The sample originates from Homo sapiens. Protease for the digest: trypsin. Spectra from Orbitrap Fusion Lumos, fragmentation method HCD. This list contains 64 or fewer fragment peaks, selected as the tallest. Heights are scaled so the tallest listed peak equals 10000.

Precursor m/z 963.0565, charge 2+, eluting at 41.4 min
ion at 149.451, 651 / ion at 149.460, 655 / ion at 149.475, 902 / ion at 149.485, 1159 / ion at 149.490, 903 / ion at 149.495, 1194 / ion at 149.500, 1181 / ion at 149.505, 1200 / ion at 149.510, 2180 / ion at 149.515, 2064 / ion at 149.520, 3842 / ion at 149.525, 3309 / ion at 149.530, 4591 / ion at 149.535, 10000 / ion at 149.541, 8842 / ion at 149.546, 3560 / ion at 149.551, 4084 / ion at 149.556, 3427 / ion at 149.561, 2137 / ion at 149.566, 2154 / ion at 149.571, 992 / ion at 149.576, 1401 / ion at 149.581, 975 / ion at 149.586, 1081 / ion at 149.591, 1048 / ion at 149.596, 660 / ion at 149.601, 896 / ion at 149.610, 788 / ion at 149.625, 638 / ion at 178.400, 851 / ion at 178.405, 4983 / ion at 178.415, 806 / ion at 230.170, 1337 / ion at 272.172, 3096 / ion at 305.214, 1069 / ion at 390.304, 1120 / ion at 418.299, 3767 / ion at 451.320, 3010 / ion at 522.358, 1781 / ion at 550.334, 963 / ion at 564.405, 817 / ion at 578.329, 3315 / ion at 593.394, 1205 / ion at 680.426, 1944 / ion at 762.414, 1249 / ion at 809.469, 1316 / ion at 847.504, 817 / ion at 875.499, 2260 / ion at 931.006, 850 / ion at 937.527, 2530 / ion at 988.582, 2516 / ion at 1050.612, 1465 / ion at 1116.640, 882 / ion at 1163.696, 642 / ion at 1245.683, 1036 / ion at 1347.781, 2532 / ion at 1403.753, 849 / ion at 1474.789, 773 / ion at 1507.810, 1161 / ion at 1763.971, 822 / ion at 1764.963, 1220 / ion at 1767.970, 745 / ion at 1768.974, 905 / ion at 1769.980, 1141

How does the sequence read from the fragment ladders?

Precursor: m/z 963.0565; charge: 2+; neutral mass: 1924.098 Da.

y ions: C-terminus first, starting mass water plus a proton (19.018):
y1 451.320: +432.302 = K(+304.21)
y2 522.358: +71.038 = A
y3 593.394: +71.036 = A
y4 680.426: +87.032 = S
y5 809.469: +129.043 = E
y6 937.527: +128.058 = Q
y7 1050.612: +113.085 = L/I
y8 1163.696: +113.084 = L/I
y10 1347.781: +184.085 = perhaps P + S (order unknown)
y11 1507.810: +160.029 = C(+57.02)
Subtracting the last y ion from MH+: 417.30 = L/I with the terminal +304.21

Reading the b ions from the N-terminus, with a proton (1.007) as the start:
b1 418.299: +417.292 = L/I with the terminal +304.21
b2 578.329: +160.030 = C(+57.02)
b4 762.414: +184.085 = perhaps P + S (order unknown)
b5 875.499: +113.085 = L/I
b6 988.582: +113.083 = L/I
b7 1116.640: +128.058 = Q
b8 1245.683: +129.043 = E
b10 1403.753: +158.070 = perhaps A + S, or G + T (order unknown)
b11 1474.789: +71.036 = A
End of the b ladder to MH+ - H2O: 432.31 = K(+304.21)

These singly charged ions give only part of the sequence: [TMTpro]-LC[Carbamidomethyl][184.085]LLQESAAK[TMTpro]. L stands for leucine or isoleucine, which have the same mass.

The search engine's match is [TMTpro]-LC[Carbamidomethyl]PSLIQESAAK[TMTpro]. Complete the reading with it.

184.085 = PS (calculated 184.085)
Peptide mass: 1924.095 Da (calculated).

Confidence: 99%
Ion assignments: 305.21 intact tag, 390.30 a1, 418.30 b1, 451.32 y1, 522.36 y2, 550.33 a2, 578.33 b2, 593.39 y3, 680.43 y4, 762.41 b4, 809.47 y5, 847.50 a5, 875.50 b5, 937.53 y6, 988.58 b6, 1050.61 y7, 1116.64 b7, 1163.70 y8, 1245.68 b8, 1347.78 y10, 1403.75 b10, 1474.79 b11, 1507.81 y11